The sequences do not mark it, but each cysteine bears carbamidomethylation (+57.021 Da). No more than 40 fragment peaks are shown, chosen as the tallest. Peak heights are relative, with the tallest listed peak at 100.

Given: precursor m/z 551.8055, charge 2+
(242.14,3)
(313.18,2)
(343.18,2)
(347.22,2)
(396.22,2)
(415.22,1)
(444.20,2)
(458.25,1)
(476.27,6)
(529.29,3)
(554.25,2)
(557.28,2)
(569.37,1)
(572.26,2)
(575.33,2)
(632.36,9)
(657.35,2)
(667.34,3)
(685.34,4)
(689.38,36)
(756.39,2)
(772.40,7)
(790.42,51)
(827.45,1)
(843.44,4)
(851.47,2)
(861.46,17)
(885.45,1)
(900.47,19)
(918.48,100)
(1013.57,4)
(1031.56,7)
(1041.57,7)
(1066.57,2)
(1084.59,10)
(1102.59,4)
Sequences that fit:
1. ALGATGGVEISK (prob. 0.99)
Chemical formula: C47H83N13O17
Calculated monoisotopic mass: 1101.6030 Da
Precursor error: -5.9 ppm
Matched intensity: 83%
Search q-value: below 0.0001
Species: Periconia digitata
Fragment annotation:
mz,ion
242.14,b3
313.18,b4
347.22,y3
396.22,b5-18
458.25,y4-18
476.27,y4
575.33,y5
632.36,y6
689.38,y7
756.39,b9
790.42,y8
843.44,y9-18
851.47,b10-18
861.46,y9
900.47,y10-18
918.48,y10
1013.57,y11-18
1031.56,y11

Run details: The sample was obtained from Periconia digitata. Experimental condition: strain: Y3 (CNCM I-4278); material: mycelium. Digestion enzyme: trypsin. MS instrument: timsTOF Pro.